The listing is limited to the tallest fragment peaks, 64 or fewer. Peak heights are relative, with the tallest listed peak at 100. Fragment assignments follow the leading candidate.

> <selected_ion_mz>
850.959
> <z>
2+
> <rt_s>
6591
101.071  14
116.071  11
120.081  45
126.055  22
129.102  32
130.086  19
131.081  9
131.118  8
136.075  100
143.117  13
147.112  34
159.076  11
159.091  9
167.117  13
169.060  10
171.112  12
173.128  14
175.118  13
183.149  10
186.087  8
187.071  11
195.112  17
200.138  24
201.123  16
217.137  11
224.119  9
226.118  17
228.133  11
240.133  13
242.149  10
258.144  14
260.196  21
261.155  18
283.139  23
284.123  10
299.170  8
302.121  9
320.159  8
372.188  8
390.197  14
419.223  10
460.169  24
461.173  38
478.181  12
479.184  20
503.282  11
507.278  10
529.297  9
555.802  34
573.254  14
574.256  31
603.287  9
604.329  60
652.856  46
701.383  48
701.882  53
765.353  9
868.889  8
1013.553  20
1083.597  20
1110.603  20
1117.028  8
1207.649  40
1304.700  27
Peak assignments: 147.112 = y1 +K, 1013.553 = y9, 507.278 = y9 2+, 1110.603 = y10 +P, 555.802 = y10 2+, 1207.649 = y11 +P, 604.329 = y11 2+, 1304.700 = y12 +P, 652.856 = y12 2+, 701.383 = y13 2+ +P, 187.071 = b2 +EG, 129.102 = y1-H2O, 130.086 = y1-NH3, 258.144 = y2-H2O, 169.060 = b2-H2O, 159.076 = a2, 701.882 = y13 2+ isotope
Candidate peptides:
1) EGLPPPPPAVDLELEK | 0.90
Modifications: none
Monoisotopic mass: 1699.9033 Da
Explained intensity: 39%
Precursor neutral mass: 1699.903 Da

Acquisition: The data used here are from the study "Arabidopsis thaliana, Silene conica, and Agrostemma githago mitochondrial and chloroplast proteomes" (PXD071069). Conditions of this sample: organism: Arabidopsis thaliana; strain: Col-0; material: purified chloroplasts from rosette leaves; time: about 9 weeks after sowing; medium: potting mix, short day (10 h light); extract: PreOmics iST lysis, S-trap tryptic digest. The protease used was trypsin. The fragmentation method was HCD, and the measurements were made on Q Exactive HF.